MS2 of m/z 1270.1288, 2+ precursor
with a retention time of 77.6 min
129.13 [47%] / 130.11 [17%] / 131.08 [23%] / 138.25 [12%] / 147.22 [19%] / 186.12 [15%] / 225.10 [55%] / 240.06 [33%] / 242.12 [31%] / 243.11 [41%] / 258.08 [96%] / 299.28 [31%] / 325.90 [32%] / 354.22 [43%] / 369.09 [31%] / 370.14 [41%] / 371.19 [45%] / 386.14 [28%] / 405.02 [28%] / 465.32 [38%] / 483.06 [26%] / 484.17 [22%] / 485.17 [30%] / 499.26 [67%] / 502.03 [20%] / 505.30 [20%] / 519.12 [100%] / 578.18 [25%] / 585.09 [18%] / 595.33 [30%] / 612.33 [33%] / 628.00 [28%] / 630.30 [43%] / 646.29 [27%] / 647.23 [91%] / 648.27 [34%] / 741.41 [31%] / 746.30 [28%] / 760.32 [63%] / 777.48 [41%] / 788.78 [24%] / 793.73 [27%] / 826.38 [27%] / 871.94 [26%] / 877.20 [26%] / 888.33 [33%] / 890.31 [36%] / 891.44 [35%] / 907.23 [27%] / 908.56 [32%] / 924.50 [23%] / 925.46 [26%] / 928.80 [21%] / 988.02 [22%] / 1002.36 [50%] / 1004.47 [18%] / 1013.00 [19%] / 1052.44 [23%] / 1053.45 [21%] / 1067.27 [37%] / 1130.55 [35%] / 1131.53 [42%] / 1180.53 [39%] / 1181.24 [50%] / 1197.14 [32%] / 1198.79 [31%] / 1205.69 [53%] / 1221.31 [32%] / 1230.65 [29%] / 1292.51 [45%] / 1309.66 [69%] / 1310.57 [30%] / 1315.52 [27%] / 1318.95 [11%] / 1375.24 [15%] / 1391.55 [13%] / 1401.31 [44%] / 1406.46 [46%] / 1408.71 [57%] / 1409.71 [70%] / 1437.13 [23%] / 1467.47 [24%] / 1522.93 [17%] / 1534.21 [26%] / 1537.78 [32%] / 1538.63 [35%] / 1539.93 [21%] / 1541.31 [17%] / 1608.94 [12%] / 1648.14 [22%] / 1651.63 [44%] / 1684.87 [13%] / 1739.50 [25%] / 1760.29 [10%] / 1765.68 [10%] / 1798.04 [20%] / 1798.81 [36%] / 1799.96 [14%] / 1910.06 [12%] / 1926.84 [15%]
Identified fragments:
m/z 147.22: y1
m/z 519.12: y4
m/z 647.23: y5
m/z 760.32: y6
m/z 1052.44: y8
m/z 1181.24: y9
m/z 1409.71: y11
m/z 1538.63: y12
m/z 1651.63: y13
m/z 826.38: y13++
m/z 1798.81: y14
m/z 242.12: b2
m/z 370.14: b3
m/z 499.26: b4
m/z 612.33: b5
m/z 741.41: b6
m/z 888.33: b7
m/z 1130.55: b9
m/z 1197.14: b19++
m/z 386.14: y3-H2O
m/z 502.03: y4-NH3
m/z 1391.55: y11-H2O
m/z 225.10: b2-NH3
m/z 595.33: b5-NH3
m/z 648.27: y5 isotope
m/z 1799.96: y14 isotope
Top hit: LQQELEFLEVQ(deam)EEYIKDEQK
Confidence: 0.25
Precursor neutral mass: 2538.243 Da

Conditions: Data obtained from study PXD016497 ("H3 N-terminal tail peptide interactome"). Material from Xenopus laevis was analysed. The proteins underwent trypsin digestion. The instrument was Orbitrap Fusion, and the fragmentation method was HCD. Fragments were measured at unit resolution, so match them within 0.5 m/z.